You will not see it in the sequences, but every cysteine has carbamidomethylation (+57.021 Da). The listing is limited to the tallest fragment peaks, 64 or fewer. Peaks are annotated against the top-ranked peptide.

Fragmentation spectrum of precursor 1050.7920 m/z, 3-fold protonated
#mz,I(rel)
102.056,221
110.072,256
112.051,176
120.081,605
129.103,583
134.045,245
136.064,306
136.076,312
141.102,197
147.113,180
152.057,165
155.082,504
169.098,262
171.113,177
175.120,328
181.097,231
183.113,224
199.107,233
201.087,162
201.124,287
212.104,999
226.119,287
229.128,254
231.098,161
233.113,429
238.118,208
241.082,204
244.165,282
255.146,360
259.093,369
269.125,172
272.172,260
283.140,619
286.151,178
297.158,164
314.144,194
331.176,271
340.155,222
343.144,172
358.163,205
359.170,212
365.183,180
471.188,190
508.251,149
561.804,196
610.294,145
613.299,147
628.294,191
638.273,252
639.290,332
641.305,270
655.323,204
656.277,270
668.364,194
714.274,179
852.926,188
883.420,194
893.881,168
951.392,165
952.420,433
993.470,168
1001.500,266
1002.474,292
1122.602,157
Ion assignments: [(120.081, "immonium F"), (952.420, "b13"), (233.113, "y2"), (656.277, "b9"), (638.273, "b9-H2O"), (134.045, "y1"), (102.056, "immonium E"), (314.144, "b5"), (286.151, "a5")]
Putative peptide: GAGGAPGGMPGAAPGGFPGGAPGSNDNEGPTVEEVD [tentative, 60%]
Measured neutral mass: 3149.354 Da

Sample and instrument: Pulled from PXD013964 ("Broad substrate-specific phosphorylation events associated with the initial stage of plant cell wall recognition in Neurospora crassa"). This sample is of Neurospora crassa origin. The protease used was trypsin. Acquired on Q Exactive.